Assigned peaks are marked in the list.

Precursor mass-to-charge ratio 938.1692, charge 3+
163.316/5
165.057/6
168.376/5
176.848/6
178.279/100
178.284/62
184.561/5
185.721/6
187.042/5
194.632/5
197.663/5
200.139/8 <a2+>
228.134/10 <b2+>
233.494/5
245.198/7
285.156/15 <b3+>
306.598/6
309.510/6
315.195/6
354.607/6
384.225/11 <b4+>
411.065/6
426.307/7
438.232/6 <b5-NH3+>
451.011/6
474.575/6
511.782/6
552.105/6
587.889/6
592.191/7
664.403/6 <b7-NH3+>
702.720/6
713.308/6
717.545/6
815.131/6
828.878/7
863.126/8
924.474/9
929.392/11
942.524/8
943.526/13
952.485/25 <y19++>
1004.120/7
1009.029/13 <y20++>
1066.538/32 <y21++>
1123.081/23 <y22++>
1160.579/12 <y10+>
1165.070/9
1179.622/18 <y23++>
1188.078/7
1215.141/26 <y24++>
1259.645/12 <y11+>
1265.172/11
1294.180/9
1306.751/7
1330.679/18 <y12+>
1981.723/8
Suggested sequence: NLGVALIDIGGGSTTIAVFQNGHLTSTR (highly likely)
Mass error: -0.8 ppm; Explained intensity: 35%; Bond coverage: 11 of 27; From protein: Cell division protein FtsA (ftsA, P28264); Position in protein: 201-228; Taxon: Bacillus subtilis; Precursor neutral mass: 2811.486 Da; Residues the ladder does not order: N1-L2, G10-I16, F19-R28

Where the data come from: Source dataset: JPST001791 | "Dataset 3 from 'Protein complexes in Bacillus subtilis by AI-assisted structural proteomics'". Species sampled: Bacillus subtilis subsp. subtilis str. 168. The sample: strain: 168; material: cells, soluble proteome; treatment: in-cell crosslinking with DSSO; extract: crosslinked peptides enriched by cation exchange and size exclusion chromatography. Protease: trypsin. Data acquired on Orbitrap Fusion Lumos.